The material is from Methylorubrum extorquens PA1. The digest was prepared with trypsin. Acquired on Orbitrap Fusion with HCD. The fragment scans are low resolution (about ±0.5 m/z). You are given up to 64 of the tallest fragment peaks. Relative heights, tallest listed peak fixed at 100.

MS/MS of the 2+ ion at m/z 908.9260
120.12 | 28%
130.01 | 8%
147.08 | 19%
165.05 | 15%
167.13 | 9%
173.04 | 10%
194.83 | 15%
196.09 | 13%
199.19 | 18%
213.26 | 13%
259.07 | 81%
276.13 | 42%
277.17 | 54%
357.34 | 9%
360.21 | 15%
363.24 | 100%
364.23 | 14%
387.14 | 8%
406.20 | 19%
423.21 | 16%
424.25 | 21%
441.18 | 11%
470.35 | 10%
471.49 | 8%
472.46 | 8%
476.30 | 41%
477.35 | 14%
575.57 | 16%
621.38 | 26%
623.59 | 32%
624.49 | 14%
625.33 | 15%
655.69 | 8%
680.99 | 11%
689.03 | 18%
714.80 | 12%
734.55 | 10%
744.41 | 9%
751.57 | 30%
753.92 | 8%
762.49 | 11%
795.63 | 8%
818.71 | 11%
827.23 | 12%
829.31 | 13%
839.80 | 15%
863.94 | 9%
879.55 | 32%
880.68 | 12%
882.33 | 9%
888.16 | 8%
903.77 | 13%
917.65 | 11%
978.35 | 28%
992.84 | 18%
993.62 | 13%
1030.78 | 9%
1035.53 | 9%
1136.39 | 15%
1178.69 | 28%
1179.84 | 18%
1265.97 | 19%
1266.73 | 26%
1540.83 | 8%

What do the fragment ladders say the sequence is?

Precursor (2+) at m/z 908.9260: neutral mass 1815.837 Da.

y series, read from the C-terminus, beginning at water plus a proton (19.018):
y1 147.08: +128.06 = K/Q
y2 276.13: +129.05 = E
y3 363.24: +87.11 = S
y4 476.30: +113.06 = L/I
y5 623.59: +147.29 = F
y6 751.57: +127.98 = K/Q
y7 879.55: +127.98 = K/Q
y8 992.84: +113.29 = L/I
y 1178.69: +185.85 = a gap that fits W, or A + D, or E + G, or S + V (order open)
y 1265.97: +87.28 = S
y 1540.83: +274.86 = a gap that fits C(+57.02) + D, or F + K/Q, or K/Q + M(+15.99) (order open)
From the final y ion to the full peptide (MH+): 276.01 = a gap that fits E + F, or E + M(+15.99), or L/I + Y (order open)

b ions read from the N-terminal end; the starting point is a proton (1.007):
b2 277.17: +276.16 = a gap that fits E + F, or E + M(+15.99), or L/I + Y (order open)
b3 424.25: +147.08 = F

Between the cleavages of b 424.25 and y 1265.97, by the precursor mass: 127.63 = K/Q

That gives <gap 276.16>F(K/Q)S<gap 185.85>L(K/Q)(K/Q)FLSE(K/Q); these steps do not settle the rest. I and L are not distinguished.

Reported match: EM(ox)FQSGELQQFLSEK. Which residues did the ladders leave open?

276.16: EM(ox), 276.078 by calculation
185.85: GE, 186.064 by calculation
Peptide mass: 1815.835 Da (calculated).

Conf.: 99%
Fragment ions:
| m/z | ion |
|---|---|
| 120.12 | imm(F) |
| 147.08 | y1+ |
| 259.07 | b2-H2O+ |
| 276.13 | y2+ |
| 277.17 | b2+ |
| 363.24 | y3+ |
| 364.23 | y3+ M+1 |
| 406.20 | b3-H2O+ |
| 424.25 | b3+ |
| 476.30 | y4+ |
| 477.35 | y4+ M+1 |
| 621.38 | b5-H2O+ |
| 623.59 | y5+ |
| 624.49 | y5+ M+1 |
| 734.55 | y6-NH3+ |
| 751.57 | y6+ |
| 879.55 | y7+ |
| 880.68 | y7+ M+1 |
| 992.84 | y8+ |
| 1178.69 | y10+ |
| 1179.84 | y10+ M+1 |
| 1265.97 | y11+ |
| 1540.83 | y13+ |